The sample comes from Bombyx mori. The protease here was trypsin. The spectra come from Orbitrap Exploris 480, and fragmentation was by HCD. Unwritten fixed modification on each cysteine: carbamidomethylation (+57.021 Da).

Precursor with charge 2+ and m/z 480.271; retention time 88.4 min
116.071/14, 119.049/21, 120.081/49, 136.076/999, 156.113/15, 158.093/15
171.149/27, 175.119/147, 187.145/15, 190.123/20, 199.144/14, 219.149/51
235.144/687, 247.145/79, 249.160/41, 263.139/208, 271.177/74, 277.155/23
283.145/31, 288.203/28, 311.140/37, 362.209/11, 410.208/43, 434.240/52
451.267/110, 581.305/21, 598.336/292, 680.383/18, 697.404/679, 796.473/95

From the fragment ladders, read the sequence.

Precursor at m/z 480.271 and 2+, hence neutral mass 958.527 Da.

Start at 19.018 (water plus a proton) and follow the y series from the C-terminus:
y1 175.119: +156.101 = R
y2 288.203: +113.084 = L/I
y3 451.267: +163.064 = Y
y4 598.336: +147.069 = F
y5 697.404: +99.068 = V
y6 796.473: +99.069 = V
Subtracting the last y ion from MH+: 163.06 = Y

Starting from a proton (1.007), the b series reads from the N-terminus:
b2 263.139: +262.132 = perhaps V + Y (order unknown)
b3 362.209: +99.070 = V

Sequence matched: YVVFYIR (theoretical mass 958.528 Da). The mass differences alone cannot distinguish L from I.

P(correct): 99%
Assigned peaks: 175.119 y1 | 288.203 y2 | 451.267 y3 | 598.336 y4 | 697.404 y5 | 796.473 y6 | 263.139 b2 | 362.209 b3 | 158.093 y1-NH3 | 271.177 y2-NH3 | 434.240 y3-NH3 | 581.305 y4-NH3 | 680.383 y5-NH3 | 235.144 a2 | 171.149 internal VV-CO | 199.144 internal VV | 219.149 internal VF-CO | 247.145 internal VF | 249.160 internal YI-CO | 277.155 internal YI | 283.145 internal FY-CO | 311.140 internal FY | 410.208 internal VFY | 120.081 imm(F) | 136.076 imm(Y)